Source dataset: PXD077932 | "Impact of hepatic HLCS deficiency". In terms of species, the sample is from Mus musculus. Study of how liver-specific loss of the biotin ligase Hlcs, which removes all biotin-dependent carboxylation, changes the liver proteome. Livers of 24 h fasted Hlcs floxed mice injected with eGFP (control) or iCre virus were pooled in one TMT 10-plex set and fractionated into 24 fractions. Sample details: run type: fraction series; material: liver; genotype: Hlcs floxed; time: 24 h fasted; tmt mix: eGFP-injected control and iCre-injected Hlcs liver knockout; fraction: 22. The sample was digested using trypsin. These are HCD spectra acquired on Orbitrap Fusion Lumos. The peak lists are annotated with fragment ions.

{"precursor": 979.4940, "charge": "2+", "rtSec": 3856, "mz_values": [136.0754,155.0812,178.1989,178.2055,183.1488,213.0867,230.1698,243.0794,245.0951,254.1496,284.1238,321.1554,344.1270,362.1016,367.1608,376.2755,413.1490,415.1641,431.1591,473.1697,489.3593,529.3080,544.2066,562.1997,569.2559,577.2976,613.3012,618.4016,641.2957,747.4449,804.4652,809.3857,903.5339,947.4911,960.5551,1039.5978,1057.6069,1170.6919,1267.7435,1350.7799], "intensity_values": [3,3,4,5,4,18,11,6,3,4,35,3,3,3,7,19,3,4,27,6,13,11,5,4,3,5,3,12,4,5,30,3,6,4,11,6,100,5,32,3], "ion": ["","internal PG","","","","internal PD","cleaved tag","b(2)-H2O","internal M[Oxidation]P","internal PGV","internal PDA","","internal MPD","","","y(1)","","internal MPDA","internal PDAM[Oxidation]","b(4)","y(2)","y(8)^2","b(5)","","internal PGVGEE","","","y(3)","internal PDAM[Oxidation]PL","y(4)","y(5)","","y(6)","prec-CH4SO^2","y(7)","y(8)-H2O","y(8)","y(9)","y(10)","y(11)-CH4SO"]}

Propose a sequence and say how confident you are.
[Acetyl]-SMPDAM[Oxidation]PLPGVGEELK[TMT6plex], 99%

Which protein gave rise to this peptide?
S-adenosylhomocysteine hydrolase-like protein 1 (Ahcyl1, Q80SW1), residues 2 to 17.

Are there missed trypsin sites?
Zero missed sites.

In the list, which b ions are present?
b4 and b5.